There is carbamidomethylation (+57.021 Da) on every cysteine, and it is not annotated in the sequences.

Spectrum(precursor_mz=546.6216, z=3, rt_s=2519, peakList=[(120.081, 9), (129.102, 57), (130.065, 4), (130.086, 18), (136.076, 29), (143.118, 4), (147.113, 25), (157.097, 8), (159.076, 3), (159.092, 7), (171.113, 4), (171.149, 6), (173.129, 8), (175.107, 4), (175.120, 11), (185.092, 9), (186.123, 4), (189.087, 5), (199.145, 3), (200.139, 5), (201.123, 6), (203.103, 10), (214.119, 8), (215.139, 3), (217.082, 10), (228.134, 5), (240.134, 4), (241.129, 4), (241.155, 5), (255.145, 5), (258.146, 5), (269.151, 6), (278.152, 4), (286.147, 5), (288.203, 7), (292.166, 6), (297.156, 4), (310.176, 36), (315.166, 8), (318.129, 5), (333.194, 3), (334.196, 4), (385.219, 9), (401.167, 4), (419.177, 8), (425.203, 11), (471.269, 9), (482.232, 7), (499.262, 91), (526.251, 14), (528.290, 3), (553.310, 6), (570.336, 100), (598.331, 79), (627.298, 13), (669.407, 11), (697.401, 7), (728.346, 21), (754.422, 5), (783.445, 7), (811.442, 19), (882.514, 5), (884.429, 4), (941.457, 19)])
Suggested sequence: REVNVVGGVTTTDYK (99%)
Elemental formula: C70H116N20O25 | Calculated monoisotopic mass: 1636.8420 Da | Explained intensity: 87% | Bonds covered: 13 of 14 | From protein: Outer membrane protein beta-barrel domain-containing protein (TDE_2508, Q73JV3) | Taxon: Treponema denticola | Neutral mass: 1636.843 Da | Residues whose order the peaks leave open: R1-E2
Peak labels: {"129.102": "y_1-H2O", "130.086": "y_1-NH3", "136.076": "imm. Y", "147.113": "y_1", "157.097": "internal VG", "171.149": "internal VV-CO", "173.129": "internal VT-CO", "175.107": "internal TT-CO", "185.092": "internal TT-H2O", "186.123": "internal VN-CO", "189.087": "internal TD-CO", "199.145": "internal VV", "201.123": "internal VT", "203.103": "internal TT", "214.119": "internal VN", "217.082": "internal TD", "240.134": "internal GVT-H2O", "241.129": "b_4-H2O++", "258.146": "internal GVT", "286.147": "b_2", "292.166": "y_2-H2O", "310.176": "y_2", "315.166": "internal GGVT", "318.129": "internal TTD", "385.219": "b_3", "419.177": "internal TTTD", "425.203": "y_3", "471.269": "a_4", "482.232": "b_4-NH3", "499.262": "b_4", "526.251": "y_4", "570.336": "a_5", "598.331": "b_5", "627.298": "y_5", "669.407": "a_6", "697.401": "b_6", "728.346": "y_6", "754.422": "b_7", "783.445": "a_8", "811.442": "b_8", "884.429": "y_8", "941.457": "y_9"}

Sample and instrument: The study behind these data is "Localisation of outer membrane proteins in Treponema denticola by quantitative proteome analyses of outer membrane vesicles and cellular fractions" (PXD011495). In terms of species, the sample is from Treponema denticola ATCC 35405. Label-free proteomics of Treponema denticola outer membrane vesicles and cellular fractions to localise outer membrane proteins and lipoproteins. Whole cell samples are compared with other fractions across replicates. Sample details: strain: ATCC 35405. The digestion used trypsin. For these measurements the instrument was Q Exactive.